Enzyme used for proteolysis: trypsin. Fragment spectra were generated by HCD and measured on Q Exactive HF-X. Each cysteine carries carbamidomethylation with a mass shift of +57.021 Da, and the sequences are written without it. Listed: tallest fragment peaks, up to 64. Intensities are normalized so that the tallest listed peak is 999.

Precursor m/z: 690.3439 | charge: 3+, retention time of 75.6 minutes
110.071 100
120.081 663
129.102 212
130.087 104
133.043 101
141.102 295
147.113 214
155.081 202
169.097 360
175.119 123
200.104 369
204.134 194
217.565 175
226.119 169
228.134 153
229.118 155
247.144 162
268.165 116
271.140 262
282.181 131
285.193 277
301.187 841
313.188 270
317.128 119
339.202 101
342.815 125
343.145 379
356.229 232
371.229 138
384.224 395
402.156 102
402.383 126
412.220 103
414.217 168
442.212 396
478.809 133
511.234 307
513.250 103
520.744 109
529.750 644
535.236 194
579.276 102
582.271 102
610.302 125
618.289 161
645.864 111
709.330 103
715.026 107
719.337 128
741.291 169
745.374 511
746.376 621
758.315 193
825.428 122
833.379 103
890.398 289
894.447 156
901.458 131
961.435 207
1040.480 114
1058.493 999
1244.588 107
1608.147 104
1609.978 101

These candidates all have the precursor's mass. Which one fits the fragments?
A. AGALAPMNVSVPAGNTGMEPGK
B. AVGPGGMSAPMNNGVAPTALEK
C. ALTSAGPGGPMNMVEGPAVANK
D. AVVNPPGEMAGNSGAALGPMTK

A
Count the b and y ions that match: 16 for A, 2 for B, 1 for C and 2 for D.

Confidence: 99%
Assigned peaks:
m/z 147.113: y1
m/z 204.134: y2
m/z 301.187: y3
m/z 618.289: y6
m/z 719.337: y7
m/z 833.379: y8
m/z 890.398: y9
m/z 961.435: y10
m/z 1058.493: y11
m/z 529.750: y11++
m/z 579.276: y12++
m/z 1244.588: y13
m/z 200.104: b3
m/z 313.188: b4
m/z 384.224: b5
m/z 825.428: b9
m/z 129.102: y1-H2O
m/z 130.087: y1-NH3
m/z 412.220: y4-H2O
m/z 1040.480: y11-H2O
m/z 520.744: y11-H2O++
m/z 709.330: b8-NH3
m/z 894.447: b10-H2O
m/z 285.193: a4
m/z 356.229: a5
m/z 141.102: int AP-CO
m/z 155.081: int PG
m/z 169.097: int AP
m/z 226.119: int PAG
m/z 268.165: int VPA
m/z 282.181: int LAP
m/z 343.145: int PMN
m/z 442.212: int PMNV